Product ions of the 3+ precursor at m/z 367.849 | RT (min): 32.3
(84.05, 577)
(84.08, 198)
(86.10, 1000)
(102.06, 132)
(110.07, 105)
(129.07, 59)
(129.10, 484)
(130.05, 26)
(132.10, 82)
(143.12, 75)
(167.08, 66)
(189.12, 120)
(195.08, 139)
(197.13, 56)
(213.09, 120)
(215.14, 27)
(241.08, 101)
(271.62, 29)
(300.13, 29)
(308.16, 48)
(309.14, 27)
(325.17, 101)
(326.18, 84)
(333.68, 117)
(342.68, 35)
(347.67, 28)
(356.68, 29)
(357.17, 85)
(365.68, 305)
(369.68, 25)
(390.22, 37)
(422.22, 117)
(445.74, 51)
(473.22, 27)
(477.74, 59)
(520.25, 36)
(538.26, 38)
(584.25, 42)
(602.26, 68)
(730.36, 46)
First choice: EEIKEM(ox)HGL
Match confidence: almost certain, 99%
Mods: oxidation on M6 | Formula: C46H76N12O17S | Calculated monoisotopic mass: 1100.5172 Da | Explained intensity: 70% | Bond coverage: 7 of 8 | From protein: BolA-like protein 3 (BOLA3, Q53S33) | Organism: Homo sapiens
Ions assigned: 84.05 is imm(E-H2O), 84.08 is imm(K-NH3), 86.10 is imm(L/I), 102.06 is a1, 110.07 is imm(H), 132.10 is y1, 189.12 is y2, 241.08 is b2-H2O, 326.18 is y3, 333.68 is y6-CH4SO++, 356.68 is y6-H2O++, 357.17 is y6-NH3++, 365.68 is y6++, 390.22 is y7-CH4SO++, 422.22 is y7++, 473.22 is y4, 477.74 is y8-H2O++, 538.26 is y5-CH4SO, 584.25 is y5-H2O, 602.26 is y5, 730.36 is y6

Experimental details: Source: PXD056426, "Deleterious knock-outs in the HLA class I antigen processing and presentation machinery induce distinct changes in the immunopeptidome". Taxon: Homo sapiens. Experimental condition: strain: HAP1; material: cultured cells; extract: HLA class I immunopeptides (W6/32 immunoprecipitation). The workflow contained no protease digestion step. The instrument was Q Exactive HF, and the fragmentation method was HCD.